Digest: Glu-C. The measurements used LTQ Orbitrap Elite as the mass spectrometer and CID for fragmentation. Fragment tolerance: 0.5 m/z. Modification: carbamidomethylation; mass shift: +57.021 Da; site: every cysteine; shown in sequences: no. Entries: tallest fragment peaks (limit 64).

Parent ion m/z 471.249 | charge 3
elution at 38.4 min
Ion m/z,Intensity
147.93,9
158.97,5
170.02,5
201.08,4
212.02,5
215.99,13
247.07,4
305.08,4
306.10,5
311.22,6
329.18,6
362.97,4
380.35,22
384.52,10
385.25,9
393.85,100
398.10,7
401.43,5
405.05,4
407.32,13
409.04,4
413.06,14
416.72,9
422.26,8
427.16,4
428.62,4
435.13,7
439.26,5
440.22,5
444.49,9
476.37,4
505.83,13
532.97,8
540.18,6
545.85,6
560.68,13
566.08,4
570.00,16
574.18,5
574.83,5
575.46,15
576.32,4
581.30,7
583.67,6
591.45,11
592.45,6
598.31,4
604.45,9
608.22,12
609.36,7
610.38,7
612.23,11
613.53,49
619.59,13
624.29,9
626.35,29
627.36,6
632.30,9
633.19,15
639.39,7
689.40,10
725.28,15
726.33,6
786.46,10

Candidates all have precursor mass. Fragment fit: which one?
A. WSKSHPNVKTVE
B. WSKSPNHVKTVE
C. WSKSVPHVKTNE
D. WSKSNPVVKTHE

A; WSKSHPNVKTVE.

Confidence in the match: 0.99
Marked peaks: 147.93 y(1); 247.07 y(2); 380.35 y(10)^3; 393.85 y(7)^2; 476.37 y(4); 505.83 y(9)^2; 532.97 b(9)^2; 570.00 y(10)^2; 575.46 y(5); 576.32 y(5) M+1; 613.53 y(11)^2; 626.35 b(5); 627.36 b(5) M+1; 633.19 b(11)^2; 689.40 y(6); 786.46 y(7)